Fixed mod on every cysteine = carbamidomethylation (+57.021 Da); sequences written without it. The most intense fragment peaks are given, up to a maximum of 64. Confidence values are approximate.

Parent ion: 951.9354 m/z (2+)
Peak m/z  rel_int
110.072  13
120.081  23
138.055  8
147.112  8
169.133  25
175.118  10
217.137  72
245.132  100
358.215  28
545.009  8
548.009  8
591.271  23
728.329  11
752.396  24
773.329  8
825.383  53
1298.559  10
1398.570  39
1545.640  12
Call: IMLFTNEDNPHGNDSAK [good]
Mods: none
Formula: C80H123N23O29S
Theoretical neutral mass: 1901.8578 Da
Error: -0.8 ppm
Bonds covered: 6 of 16
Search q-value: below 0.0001
Protein: X-ray repair cross-complementing protein 6 (XRCC6, P12956)
Protein's organism: Homo sapiens
Neutral mass: 1901.856 Da
Matched peaks:
  147.112 y1
  591.271 y6
  728.329 y7
  825.383 y8
  1545.640 y14
  773.329 y14^2
  245.132 b2
  358.215 b3
  217.137 a2
  110.072 Imm-H
  120.081 Imm-F

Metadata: The biological source of the sample is Homo sapiens. The protease used was trypsin. Note that the data were acquired on Q Exactive with HCD fragmentation.